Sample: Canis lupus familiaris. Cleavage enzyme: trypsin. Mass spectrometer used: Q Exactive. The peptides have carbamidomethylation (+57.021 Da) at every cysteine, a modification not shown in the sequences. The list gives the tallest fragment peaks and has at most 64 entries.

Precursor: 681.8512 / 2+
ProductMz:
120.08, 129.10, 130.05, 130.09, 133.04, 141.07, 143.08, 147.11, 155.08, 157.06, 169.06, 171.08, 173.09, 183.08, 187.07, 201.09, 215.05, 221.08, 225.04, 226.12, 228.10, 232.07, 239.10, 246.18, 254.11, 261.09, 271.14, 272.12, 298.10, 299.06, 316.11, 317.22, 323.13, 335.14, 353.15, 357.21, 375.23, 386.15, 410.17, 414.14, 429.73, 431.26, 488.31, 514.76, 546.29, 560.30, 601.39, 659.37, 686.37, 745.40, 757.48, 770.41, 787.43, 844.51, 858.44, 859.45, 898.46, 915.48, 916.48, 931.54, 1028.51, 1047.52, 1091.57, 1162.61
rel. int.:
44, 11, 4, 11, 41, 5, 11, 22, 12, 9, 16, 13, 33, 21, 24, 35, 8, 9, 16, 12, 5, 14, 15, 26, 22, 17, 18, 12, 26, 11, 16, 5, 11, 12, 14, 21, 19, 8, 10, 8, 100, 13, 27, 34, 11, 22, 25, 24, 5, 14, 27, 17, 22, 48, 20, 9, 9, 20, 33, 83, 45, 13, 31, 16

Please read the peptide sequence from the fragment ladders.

The 2+ precursor ion, m/z 681.8512, has neutral mass 1361.688 Da.

The y series goes from the C-terminus, and its starting value is water plus a proton (19.018):
y1 147.11: +128.09 = K
y2 246.18: +99.07 = V
y3 375.23: +129.05 = E
y4 488.31: +113.08 = L/I
y5 601.39: +113.08 = L/I
y ion 757.48: +156.09 = tentatively R, or G + V, order unknown
y ion 844.51: +87.03 = S
y ion 931.54: +87.03 = S
y ion 1091.57: +160.03 = C(+57.02)
y ion 1162.61: +71.04 = A
MH+ minus the last y ion: 200.09 = tentatively A + E, order unknown

In the b series, reading runs from the N-terminus and begins at a proton (1.007):
b2 201.09: +200.08 = tentatively A + E, order unknown
b3 272.12: +71.03 = A

So far the sequence reads <200.08>ACSS<156.09>LLEVK, with masses in place of the unread parts. Mass does not tell L from I, so L stands for either.

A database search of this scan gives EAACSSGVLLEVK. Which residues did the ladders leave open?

200.08 Da is EA, whose residues add up to 200.080.
156.09 Da is GV, whose residues add up to 156.090.
Its calculated mass is 1361.686 Da, and the precursor gives 1361.688.

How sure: 0.99
Fragment annotation:
- y9, 931.54
- y8, 844.51
- imm C(cam), 133.04
- b2, 201.09
- a2, 173.09
- y10, 1091.57
- y7, 757.48
- y4, 488.31
- y2, 246.18
- y5, 601.39
- b3-18, 254.11
- y1, 147.11
- y3-18, 357.21
- b2-18, 183.08
- y3, 375.23
- y11, 1162.61
- b3, 272.12
- y1-17, 130.09
- y10(2+), 546.29
- y1-18, 129.10
- b4-18, 414.14